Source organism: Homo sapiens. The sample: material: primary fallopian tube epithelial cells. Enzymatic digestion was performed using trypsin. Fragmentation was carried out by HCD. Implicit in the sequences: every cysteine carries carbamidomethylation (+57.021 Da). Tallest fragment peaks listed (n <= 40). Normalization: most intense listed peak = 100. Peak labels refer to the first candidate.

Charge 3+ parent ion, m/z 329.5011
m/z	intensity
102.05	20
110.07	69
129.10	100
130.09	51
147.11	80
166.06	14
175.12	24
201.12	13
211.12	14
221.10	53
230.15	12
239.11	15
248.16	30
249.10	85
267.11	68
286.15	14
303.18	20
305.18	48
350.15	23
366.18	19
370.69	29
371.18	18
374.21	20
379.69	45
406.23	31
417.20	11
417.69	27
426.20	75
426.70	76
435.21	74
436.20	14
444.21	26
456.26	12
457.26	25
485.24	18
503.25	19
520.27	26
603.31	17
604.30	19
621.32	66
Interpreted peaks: 147.11 is y1 +K; 248.16 is y2 +T; 305.18 is y3 +G; 406.23 is y4 +T; 520.27 is y5 +N; 621.32 is y6 +T; 379.69 is y7++ +H; 444.21 is y8++ +E; 366.18 is b3 +VEH; 129.10 is y1-H2O; 130.09 is y1-NH3; 230.15 is y2-H2O; 603.31 is y6-H2O; 370.69 is y7-H2O++; 435.21 is y8-H2O++; 201.12 is a2; 211.12 is HT-CO internal; 221.10 is HT-H2O internal; 239.11 is HT internal; 249.10 is EH-H2O internal; 267.11 is EH internal; 102.05 is imm. E; 110.07 is imm. H
Best candidate: VEHTNTGTK
Confidence in the match: 0.99
Close rivals: none found
Modifications: none
Elemental formula: C40H67N13O16
Theoretical neutral mass: 985.4829 Da
Precursor error: -1.4 ppm
Explained intensity: 70%
Protein: Glycogen phosphorylase, liver form (PYGL, P06737)
Protein positions: 207-215